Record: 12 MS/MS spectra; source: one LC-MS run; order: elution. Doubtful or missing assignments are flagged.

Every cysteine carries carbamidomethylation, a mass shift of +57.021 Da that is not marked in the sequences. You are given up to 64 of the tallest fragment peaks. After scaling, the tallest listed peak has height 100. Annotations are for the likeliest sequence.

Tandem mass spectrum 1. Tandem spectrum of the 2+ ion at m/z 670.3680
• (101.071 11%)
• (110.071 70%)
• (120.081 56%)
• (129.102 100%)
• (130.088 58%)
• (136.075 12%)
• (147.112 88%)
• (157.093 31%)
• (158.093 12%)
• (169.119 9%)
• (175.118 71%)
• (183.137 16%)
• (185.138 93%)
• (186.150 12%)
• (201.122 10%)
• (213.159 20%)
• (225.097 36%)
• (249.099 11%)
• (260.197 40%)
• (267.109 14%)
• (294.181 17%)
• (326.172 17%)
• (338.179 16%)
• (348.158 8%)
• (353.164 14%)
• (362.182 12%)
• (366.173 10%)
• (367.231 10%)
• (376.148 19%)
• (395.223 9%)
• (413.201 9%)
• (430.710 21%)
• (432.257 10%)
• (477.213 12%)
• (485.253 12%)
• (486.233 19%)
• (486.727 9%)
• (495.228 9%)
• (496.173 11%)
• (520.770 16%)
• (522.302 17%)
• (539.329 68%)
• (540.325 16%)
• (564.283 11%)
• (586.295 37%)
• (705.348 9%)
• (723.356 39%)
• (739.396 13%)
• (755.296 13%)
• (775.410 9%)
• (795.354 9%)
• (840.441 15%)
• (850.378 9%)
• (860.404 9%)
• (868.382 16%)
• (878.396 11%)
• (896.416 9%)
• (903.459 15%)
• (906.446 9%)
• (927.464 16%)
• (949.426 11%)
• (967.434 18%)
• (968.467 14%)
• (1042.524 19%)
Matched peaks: 129.102 y1-H2O; 147.112 y1; 110.071 imm. H; 130.088 y1-NH3; 260.197 y2; 213.159 b2; 967.434 b9; 520.770 y9^2+; 338.179 internal LSH; 949.426 b9-H2O; 101.071 imm. Q; 496.173 internal HQDD; 564.283 y10^2+; 878.396 b8-H2O; 775.410 y7; 896.416 b8; 795.354 b7
Potential peptides:
1) VLSHQDDTALLK (99%)
Organism: Mus musculus
Observed mass: 1338.721 Da
Order not shown by the fragments: V1-L2, H4-Q5

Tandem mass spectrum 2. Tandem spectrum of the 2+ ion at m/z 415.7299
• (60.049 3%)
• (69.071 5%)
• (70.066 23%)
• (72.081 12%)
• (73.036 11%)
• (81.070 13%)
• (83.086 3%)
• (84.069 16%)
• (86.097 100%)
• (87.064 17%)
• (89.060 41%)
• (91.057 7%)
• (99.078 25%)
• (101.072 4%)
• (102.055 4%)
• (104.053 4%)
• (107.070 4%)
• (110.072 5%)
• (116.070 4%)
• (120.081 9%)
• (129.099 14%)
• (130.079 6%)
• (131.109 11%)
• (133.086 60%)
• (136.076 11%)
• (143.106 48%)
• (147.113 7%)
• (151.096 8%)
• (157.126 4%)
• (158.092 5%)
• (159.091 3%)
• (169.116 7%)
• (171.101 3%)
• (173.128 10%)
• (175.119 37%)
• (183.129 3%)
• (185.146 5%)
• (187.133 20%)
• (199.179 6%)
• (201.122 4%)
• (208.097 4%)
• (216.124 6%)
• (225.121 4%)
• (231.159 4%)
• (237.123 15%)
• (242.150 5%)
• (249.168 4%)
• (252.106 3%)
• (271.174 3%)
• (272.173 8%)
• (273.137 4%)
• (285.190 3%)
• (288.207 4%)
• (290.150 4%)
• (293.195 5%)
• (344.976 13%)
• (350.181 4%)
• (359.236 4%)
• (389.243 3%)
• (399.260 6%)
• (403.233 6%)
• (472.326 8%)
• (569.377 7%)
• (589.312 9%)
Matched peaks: 86.097 imm. L/I; 175.119 y1; 70.066 imm. P; 472.326 y4; 569.377 y5; 158.092 y1-NH3; 288.207 y2; 285.190 y5^2+; 271.174 y2-NH3
Potential peptides:
1) TCPAIIR (90%)
Organism: Mus musculus
Observed mass: 829.445 Da
Order not shown by the fragments: T1-C2, A4-I5

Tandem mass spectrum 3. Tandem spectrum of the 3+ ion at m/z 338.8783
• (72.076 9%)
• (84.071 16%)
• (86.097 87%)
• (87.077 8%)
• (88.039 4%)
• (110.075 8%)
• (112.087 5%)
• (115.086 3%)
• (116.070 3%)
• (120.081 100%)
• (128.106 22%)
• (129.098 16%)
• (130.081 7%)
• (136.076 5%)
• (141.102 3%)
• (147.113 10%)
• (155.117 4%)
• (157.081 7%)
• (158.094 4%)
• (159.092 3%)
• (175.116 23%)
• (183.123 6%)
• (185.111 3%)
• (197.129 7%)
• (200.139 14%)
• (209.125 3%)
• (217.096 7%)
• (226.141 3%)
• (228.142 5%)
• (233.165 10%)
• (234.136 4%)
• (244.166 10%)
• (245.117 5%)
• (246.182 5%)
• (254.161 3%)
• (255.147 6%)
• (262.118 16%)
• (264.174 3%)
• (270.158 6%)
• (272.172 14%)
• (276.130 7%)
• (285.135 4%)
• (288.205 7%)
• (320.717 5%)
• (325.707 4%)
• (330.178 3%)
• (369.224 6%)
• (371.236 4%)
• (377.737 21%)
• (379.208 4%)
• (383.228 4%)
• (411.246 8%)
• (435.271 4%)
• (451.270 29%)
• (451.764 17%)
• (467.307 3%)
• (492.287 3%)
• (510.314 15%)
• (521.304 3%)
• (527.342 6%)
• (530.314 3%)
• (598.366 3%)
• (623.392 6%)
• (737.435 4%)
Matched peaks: 120.081 imm. F; 86.097 imm. L/I; 451.270 y7^2+; 175.116 y1; 377.737 y6^2+; 262.118 internal FN; 510.314 y4-NH3; 272.172 y2; 233.165 a2; 411.246 y3-NH3; 623.392 y5-NH3; 255.147 y2-NH3; 369.224 y6-NH3^2+; 527.342 y4; 112.087 imm. R-NH3; 320.717 y5^2+; 158.094 y1-NH3; 737.435 y6-NH3; 264.174 y4^2+; 254.161 y2-H2O
Potential peptides:
1) LFNIVRPR (99%)
Organism: Mus musculus
Observed mass: 1013.613 Da
Order not shown by the fragments: V5-R6

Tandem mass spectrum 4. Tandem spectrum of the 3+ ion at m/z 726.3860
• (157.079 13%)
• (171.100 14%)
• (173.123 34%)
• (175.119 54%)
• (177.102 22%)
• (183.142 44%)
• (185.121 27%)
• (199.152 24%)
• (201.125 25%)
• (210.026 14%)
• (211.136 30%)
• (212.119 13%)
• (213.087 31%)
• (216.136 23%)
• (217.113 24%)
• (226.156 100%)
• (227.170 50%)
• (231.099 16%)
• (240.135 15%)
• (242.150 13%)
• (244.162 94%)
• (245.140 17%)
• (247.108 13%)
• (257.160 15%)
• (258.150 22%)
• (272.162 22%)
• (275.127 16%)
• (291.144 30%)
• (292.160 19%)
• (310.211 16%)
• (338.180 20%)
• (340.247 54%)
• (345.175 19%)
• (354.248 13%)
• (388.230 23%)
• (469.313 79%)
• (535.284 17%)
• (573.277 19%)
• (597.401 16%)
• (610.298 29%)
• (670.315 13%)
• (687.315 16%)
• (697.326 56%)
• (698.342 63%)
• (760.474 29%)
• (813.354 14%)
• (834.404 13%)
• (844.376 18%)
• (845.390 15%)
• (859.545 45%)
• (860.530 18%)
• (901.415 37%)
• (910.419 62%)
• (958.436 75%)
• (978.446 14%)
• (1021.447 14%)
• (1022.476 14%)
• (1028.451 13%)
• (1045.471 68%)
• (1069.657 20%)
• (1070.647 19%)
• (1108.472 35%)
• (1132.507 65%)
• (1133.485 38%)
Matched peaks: 226.156 y2-H2O; 244.162 y2; 469.313 y4; 859.545 y7; 1108.472 b9; 760.474 y6; 216.136 b2; 1069.657 y9; 573.277 b5; 345.175 b3; 310.211 internal PIV; 597.401 y5; 670.315 b6-NH3; 834.404 b7; 354.248 y3-H2O
Potential peptides:
1) SKELDNFCNPIVYKPKPK (99%)
Organism: Mus musculus
Observed mass: 2176.136 Da
Order not shown by the fragments: S1-K2, L4-D5, N6-F7, C8-N9, P10-I11, P15-K16, P17-K18

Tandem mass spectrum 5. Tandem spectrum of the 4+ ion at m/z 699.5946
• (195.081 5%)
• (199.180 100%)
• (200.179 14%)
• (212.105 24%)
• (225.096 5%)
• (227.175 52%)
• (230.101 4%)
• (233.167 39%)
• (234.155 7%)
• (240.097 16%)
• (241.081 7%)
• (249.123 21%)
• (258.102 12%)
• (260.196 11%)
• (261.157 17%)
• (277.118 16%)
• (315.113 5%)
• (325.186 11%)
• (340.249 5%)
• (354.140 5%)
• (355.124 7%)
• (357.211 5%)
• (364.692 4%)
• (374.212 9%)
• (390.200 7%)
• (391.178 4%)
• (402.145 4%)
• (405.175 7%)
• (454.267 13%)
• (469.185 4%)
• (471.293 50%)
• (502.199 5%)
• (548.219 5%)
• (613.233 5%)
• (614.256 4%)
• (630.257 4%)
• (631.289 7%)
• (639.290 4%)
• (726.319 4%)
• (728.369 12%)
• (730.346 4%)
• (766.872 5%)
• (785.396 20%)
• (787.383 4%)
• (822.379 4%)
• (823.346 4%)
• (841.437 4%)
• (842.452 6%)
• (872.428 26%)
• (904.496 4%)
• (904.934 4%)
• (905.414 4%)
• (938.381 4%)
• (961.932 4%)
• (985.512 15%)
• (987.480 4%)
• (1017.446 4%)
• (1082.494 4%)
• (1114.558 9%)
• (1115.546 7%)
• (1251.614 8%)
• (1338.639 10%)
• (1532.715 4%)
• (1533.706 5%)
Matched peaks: 199.180 a2; 227.175 b2; 471.293 y4; 872.428 y8; 249.123 internal FE-CO; 785.396 y7; 261.157 internal IF; 277.118 internal FE; 985.512 y9; 454.267 y4-NH3; 728.369 y6; 260.196 y2; 325.186 internal PNL; 1338.639 y12; 1114.558 y10; 1251.614 y11; 405.175 internal FEQ; 390.200 internal IFE; 225.096 internal HS; 354.140 internal SHE; 315.113 internal GPC; 357.211 y3-NH3; 1533.706 y14 iso1; 766.872 y14^2+; 1017.446 y18-NH3^2+; 822.379 y15-NH3^2+; 1532.715 y14; 905.414 b15^2+; 469.185 internal PCPN; 364.692 y6^2+; 402.145 internal SGPC
Potential peptides:
1) IIIFEQENFQGHSHELSGPCPNLK isolated at M+1 (90%)
Observed mass: 2794.349 Da (M+1 peak)
Order not shown by the fragments: I3-Q10, G11-H12, P19-C20, P21-N22, L23-K24

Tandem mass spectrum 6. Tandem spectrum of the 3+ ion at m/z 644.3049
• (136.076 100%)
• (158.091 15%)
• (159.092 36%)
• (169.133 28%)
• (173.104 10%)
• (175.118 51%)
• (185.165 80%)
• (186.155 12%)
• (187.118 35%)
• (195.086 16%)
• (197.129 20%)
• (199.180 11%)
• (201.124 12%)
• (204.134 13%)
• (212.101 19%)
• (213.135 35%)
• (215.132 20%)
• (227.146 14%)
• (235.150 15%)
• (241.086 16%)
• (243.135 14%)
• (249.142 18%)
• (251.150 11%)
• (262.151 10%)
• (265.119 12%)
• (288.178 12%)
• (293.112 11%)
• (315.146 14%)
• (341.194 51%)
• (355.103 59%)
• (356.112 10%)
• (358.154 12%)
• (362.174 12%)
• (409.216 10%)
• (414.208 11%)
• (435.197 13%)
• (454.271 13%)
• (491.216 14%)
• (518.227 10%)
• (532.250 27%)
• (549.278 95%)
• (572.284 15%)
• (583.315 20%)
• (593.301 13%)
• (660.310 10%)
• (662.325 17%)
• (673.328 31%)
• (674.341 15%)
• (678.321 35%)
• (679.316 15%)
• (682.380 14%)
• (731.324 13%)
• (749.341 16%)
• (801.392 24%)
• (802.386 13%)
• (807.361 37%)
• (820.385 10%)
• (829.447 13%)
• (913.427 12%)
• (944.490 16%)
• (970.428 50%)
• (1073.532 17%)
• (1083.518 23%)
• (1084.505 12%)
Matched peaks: 136.076 imm. Y; 549.278 y4; 175.118 y1; 970.428 y7; 807.361 y6; 159.092 imm. W; 678.321 y5; 532.250 y4-NH3; 1083.518 y8; 158.091 y1-NH3; 315.146 internal GAW; 435.197 y3-NH3; 731.324 b7-H2O; 660.310 y5-H2O
Potential peptides:
1) VYGDGAWVLYEEPNYR (90%)
Organism: Mus musculus
Observed mass: 1929.893 Da
Order not shown by the fragments: V1-V8, P13-Y15

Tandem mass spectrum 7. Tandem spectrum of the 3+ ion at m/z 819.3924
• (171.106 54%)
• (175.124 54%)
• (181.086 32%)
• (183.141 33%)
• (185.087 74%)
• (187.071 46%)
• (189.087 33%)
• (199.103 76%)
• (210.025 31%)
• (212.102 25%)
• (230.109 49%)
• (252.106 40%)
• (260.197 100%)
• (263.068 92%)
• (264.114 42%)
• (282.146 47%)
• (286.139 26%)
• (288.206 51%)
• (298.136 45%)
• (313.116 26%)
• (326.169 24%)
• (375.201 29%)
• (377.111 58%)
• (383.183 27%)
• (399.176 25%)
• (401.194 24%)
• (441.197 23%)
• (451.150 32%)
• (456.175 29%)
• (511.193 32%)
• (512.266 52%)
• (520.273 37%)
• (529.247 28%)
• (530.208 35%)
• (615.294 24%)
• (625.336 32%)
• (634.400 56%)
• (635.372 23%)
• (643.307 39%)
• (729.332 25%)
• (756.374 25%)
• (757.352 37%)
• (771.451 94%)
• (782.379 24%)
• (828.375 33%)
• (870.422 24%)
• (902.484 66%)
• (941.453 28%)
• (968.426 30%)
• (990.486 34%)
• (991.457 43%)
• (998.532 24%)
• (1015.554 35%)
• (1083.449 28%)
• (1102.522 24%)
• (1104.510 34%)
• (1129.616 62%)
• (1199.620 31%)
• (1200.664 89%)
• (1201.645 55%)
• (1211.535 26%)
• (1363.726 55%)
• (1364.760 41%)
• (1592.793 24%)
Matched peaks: 260.197 y2; 771.451 y6; 1200.664 y10; 902.484 y7; 1129.616 y9; 377.111 internal M(ox)DN; 634.400 y5; 1363.726 y11; 189.087 b2; 451.150 b4; 375.201 internal NFI; 399.176 internal HNF
Potential peptides:
1) STM(ox)DNPTTTQYANLMHNFILK (90%)
Organism: Mus musculus
Observed mass: 2455.155 Da
Order not shown by the fragments: S1-T2, M3-D4, N5-Q10, N13-L14, N17-I19, L20-K21

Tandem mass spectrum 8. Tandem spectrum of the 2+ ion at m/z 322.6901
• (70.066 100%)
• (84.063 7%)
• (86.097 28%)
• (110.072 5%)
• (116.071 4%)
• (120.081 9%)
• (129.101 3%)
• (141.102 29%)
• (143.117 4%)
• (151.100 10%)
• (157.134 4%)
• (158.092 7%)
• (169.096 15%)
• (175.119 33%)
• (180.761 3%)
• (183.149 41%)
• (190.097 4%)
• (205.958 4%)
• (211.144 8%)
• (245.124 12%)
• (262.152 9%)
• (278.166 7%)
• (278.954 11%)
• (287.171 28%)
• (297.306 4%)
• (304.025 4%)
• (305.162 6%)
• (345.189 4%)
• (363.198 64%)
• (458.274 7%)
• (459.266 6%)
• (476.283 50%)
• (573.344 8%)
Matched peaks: 70.066 imm. P; 476.283 y5; 141.102 a2; 287.171 y6^2+; 169.096 b2; 573.344 y6; 278.166 y6-H2O^2+; 458.274 y5-H2O; 129.101 y1-H2O
Potential peptides:
1) APKGGSK (70%)
Observed mass: 643.366 Da

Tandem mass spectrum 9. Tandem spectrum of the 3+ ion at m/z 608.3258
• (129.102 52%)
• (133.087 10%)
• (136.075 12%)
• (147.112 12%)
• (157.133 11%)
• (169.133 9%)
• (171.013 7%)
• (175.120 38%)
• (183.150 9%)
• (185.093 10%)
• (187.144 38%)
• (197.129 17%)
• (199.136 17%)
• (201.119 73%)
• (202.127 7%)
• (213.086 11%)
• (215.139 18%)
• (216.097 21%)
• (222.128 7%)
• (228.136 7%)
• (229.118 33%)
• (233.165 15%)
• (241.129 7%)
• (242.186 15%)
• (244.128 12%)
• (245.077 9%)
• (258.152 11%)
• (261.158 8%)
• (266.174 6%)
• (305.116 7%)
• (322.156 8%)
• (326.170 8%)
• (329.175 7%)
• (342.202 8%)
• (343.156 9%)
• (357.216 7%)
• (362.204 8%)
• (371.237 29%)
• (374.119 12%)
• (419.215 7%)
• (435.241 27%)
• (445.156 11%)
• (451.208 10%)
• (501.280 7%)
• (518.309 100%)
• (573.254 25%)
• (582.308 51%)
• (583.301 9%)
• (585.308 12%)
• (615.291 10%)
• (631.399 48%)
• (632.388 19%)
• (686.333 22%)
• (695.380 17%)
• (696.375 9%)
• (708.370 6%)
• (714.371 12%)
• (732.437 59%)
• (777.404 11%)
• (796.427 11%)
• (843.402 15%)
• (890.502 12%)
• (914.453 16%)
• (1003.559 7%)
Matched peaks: 518.309 y4-CH4SO; 732.437 y6-CH4SO; 582.308 y4; 631.399 y5-CH4SO; 175.120 y1; 229.118 b2; 435.241 y3; 695.380 y5; 914.453 b8; 843.402 b7; 374.119 internal DEE; 714.371 b6; 445.156 internal DEEA; 796.427 y6; 322.156 y2; 342.202 b3; 357.216 internal LKD
Potential peptides:
1) DILKDEEALTLFLM(ox)R (99%)
Organism: Mus musculus
Observed mass: 1821.956 Da
Order not shown by the fragments: D1-I2, K4-E6

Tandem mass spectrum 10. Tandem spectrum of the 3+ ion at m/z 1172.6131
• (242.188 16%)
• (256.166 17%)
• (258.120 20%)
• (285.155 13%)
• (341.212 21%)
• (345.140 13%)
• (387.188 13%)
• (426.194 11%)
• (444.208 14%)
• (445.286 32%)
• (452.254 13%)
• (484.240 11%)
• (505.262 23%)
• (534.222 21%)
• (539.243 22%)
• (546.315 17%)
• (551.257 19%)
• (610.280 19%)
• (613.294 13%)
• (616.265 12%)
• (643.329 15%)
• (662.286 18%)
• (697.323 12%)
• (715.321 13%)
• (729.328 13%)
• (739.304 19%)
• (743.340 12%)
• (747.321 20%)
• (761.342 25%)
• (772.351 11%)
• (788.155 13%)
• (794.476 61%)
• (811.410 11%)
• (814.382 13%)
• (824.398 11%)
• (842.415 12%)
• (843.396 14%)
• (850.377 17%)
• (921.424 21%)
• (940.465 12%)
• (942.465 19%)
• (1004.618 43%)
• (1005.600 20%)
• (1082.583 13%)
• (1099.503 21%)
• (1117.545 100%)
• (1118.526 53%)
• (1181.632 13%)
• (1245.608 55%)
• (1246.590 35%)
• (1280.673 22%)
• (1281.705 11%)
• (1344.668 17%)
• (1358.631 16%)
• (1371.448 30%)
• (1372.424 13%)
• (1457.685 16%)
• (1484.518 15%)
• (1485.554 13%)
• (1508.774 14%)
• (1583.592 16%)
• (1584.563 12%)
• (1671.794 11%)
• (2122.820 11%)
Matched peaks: 1117.545 y10; 1245.608 y11; 1118.526 y19^2+; 505.262 y4; 921.424 y8; 850.377 y7; 242.188 b2; 444.208 internal SVEQ; 387.188 y3-NH3; 285.155 internal ANV; 484.240 internal PVASE
Potential peptides:
1) IKVSVEQIANVVLYSSDYYVKPVASEETQEK (60%)
Observed mass: 3514.817 Da

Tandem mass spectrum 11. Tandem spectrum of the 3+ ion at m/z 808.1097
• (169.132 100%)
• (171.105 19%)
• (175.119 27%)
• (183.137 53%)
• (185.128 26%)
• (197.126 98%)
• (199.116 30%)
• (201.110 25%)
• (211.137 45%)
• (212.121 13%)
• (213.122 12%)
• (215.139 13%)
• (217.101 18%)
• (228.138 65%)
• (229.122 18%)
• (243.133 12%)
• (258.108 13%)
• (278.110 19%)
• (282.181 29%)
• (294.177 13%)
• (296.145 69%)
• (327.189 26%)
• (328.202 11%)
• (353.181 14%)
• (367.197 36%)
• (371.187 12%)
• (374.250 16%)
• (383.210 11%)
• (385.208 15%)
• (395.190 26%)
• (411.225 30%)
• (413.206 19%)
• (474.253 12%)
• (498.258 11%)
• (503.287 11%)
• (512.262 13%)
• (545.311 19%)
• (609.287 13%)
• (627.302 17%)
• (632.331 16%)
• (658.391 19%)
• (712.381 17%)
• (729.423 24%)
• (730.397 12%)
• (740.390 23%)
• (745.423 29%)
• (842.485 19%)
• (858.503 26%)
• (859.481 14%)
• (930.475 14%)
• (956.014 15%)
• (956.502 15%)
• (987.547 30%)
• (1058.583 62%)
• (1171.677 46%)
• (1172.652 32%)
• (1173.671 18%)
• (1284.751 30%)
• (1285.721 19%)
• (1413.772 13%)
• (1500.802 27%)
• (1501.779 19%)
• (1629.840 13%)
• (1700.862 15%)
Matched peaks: 1058.583 y9; 1171.677 y10; 987.547 y8; 411.225 internal PLAE; 1284.751 y11; 745.423 y6; 282.181 internal PLA; 1500.802 y13; 395.190 b4-H2O; 858.503 y7; 413.206 b4; 374.250 y3; 632.331 y5; 385.208 a4; 956.014 y17^2+; 1629.840 y14; 512.262 b5; 1413.772 y12; 503.287 y4; 498.258 internal PLAES
Potential peptides:
1) ESPVVPLAESELLAEILEEARK (99%)
Organism: Mus musculus
Observed mass: 2421.307 Da
Order not shown by the fragments: E1-V4, P6-A8, A20-K22

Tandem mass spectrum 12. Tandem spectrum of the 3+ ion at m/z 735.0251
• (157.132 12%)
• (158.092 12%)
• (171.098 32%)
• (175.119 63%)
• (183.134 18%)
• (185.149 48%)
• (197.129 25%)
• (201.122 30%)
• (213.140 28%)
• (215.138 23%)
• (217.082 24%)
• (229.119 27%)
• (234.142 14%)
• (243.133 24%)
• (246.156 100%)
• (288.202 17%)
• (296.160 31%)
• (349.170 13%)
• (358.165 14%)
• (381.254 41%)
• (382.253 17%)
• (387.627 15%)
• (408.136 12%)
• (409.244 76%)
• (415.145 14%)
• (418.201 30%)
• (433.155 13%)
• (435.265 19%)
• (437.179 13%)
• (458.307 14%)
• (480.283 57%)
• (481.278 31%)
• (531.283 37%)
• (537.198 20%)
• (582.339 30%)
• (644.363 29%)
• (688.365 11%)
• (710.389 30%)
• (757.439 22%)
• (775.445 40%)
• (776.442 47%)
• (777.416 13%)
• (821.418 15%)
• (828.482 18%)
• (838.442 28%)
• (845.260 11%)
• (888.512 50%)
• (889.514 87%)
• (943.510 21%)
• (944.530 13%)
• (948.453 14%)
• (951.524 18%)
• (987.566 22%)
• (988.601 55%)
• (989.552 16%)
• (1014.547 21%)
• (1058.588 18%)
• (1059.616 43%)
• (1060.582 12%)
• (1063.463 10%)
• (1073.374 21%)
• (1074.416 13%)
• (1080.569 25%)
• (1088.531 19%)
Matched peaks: 175.119 y1; 582.339 y4; 710.389 y5; 838.442 y6; 1080.569 y8; 217.082 b2; 435.265 y3; 951.524 y7; 288.202 y2; 821.418 y6-NH3; 415.145 b4-H2O; 433.155 b4; 158.092 y1-NH3
Potential peptides:
1) TDSEIYEDAVELQQFFIR (99%)
Organism: Mus musculus
Observed mass: 2202.053 Da
Order not shown by the fragments: T1-D2, S3-E4, I5-V10

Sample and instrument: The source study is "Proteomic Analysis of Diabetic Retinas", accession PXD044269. Sample source (organism): Mus musculus. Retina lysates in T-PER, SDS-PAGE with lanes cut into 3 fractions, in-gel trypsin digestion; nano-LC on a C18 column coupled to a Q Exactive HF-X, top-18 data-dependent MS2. Sample conditions: strain: C57BL/6J; material: retina; extract: global proteome (no glycan enrichment). The digest was prepared with trypsin.